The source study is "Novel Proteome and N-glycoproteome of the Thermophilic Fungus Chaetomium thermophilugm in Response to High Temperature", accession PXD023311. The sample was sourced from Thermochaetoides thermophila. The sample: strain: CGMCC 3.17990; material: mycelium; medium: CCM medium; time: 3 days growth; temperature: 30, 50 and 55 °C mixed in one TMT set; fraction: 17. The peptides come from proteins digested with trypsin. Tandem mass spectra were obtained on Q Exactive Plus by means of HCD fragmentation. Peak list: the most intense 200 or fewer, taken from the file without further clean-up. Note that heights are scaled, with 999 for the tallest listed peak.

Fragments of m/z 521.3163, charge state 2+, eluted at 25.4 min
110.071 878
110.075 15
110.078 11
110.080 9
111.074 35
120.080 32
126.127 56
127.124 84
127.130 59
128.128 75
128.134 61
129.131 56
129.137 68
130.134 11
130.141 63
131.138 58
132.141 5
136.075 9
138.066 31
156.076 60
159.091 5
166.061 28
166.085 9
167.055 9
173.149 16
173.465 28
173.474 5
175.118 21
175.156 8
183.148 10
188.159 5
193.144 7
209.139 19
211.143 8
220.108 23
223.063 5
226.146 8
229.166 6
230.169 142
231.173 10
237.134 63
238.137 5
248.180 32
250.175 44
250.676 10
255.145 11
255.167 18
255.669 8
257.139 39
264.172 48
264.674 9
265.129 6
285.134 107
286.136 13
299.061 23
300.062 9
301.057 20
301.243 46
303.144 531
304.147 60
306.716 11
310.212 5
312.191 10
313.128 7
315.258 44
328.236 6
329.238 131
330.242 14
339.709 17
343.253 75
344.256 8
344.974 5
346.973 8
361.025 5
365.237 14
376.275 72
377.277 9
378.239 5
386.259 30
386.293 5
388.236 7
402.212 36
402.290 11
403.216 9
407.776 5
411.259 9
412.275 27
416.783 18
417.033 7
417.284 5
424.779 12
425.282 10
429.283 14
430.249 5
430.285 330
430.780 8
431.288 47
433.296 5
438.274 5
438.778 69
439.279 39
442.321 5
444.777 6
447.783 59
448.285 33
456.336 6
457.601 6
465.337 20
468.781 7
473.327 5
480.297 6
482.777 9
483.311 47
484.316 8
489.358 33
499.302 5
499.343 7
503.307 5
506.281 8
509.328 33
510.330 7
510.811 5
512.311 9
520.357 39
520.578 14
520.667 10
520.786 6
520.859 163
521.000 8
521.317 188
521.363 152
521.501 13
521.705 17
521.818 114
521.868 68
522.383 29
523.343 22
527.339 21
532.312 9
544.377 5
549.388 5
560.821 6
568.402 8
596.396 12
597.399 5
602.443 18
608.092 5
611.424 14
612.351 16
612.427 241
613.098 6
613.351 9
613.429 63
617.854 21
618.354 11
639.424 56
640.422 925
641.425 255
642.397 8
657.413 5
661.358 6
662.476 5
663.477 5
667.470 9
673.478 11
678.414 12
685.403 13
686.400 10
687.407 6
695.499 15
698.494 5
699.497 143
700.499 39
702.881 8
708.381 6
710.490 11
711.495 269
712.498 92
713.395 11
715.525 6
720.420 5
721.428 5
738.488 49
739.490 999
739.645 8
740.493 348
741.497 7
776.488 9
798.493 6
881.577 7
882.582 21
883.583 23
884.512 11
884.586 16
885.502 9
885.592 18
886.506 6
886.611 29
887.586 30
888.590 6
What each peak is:
ion	m/z
y1+ +F	166.085
y2+ +H	303.144
y3+ +V	402.212
y5+ +PI	612.351
y6+ +T	713.395
b1+ +(tmt)-V	329.238
b2+ +T	430.285
b3+ +P	527.339
b4+ +I	640.422
b5+ +V	739.490
b6++ +H	438.778
y2-H2O+	285.134
b2-H2O+	412.275
b3-H2O+	509.328
a1+	301.243
a2+	402.290
a3+	499.343
a4+	612.427
a5+	711.495
p-H2O++	512.311
p++	521.317
internal PI-CO	183.148
internal VH-CO	209.139
internal PI	211.143
internal VH	237.134
internal PIV	310.212
internal TPI	312.191
internal TPIV	411.259
imm H	110.071
imm F	120.080
whole tag	230.169
reporter	126.127
reporter	127.124
reporter	127.130
reporter	128.128
reporter	128.134
reporter	129.131
reporter	129.137
reporter	130.134
reporter	130.141
reporter	131.138
reporter iso1	132.141
whole tag iso1	231.173
internal VH iso1	238.137
y2-H2O+ iso1	286.136
y2+ iso1	304.147
b1+ iso1	330.242
y3+ iso1	403.216
b2+ iso1	431.288
b6++ iso1	439.279
b3-H2O+ iso1	510.330
y5+ iso1	613.351
a4+ iso1	613.429
b4+ iso1	641.425
a5+ iso1	712.498
b5+ iso1	740.493
b5+ iso2	741.497
Plausible peptides: {"(tmt)-VTPIVHF": 0.98}
Molecular formula: C48[13C]4H81N10[15N]O11; Mass error: -3.9 ppm; Intensity explained: 71%; From protein: Fumarate reductase (CTHT_0047930, G0SAV6); Location: 463-469; Cleavage: one end was not made by the enzyme